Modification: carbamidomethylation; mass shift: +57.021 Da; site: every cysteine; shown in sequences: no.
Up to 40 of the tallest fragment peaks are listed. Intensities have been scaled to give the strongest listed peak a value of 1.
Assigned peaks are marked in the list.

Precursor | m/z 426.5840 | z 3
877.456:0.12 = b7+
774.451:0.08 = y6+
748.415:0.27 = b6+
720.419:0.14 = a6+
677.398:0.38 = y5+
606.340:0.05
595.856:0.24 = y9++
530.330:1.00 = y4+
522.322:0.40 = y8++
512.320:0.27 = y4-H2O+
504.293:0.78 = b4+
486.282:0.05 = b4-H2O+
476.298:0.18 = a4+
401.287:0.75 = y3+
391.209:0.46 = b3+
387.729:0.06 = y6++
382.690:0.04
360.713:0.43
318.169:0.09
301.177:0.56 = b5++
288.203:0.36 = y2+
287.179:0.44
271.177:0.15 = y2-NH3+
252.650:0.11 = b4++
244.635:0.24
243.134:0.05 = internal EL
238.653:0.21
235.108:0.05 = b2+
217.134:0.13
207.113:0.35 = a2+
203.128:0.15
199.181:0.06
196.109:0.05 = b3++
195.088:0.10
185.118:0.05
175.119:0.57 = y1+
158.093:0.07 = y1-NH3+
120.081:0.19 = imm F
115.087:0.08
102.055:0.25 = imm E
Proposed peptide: SFRLPFELLR
Assignment confidence: 99%
PTMs: none; Formula: C61H96N16O14; Calculated mass: 1276.7292 Da; Mass error: +0.8 ppm; Explained intensity: 79%; Backbone bonds with an ion: 9 of 9; Neutral mass: 1276.730 Da; Residues the ladder does not order: none

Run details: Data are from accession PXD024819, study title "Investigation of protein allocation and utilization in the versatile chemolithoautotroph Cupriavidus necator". Sample species: Cupriavidus necator H16. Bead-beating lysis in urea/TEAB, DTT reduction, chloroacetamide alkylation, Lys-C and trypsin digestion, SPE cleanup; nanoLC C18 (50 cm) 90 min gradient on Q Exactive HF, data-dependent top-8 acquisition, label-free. Sample conditions: strain: H16 (DSM 428); genome: GCA_000009285.2; material: whole cells; setting: chemostat steady state; medium: minimal medium, ammonium limitation (fructose carbon source); dilution rate: 0.25 per hour. Proteins were digested with trypsin. Spectra from Q Exactive HF, fragmentation method HCD.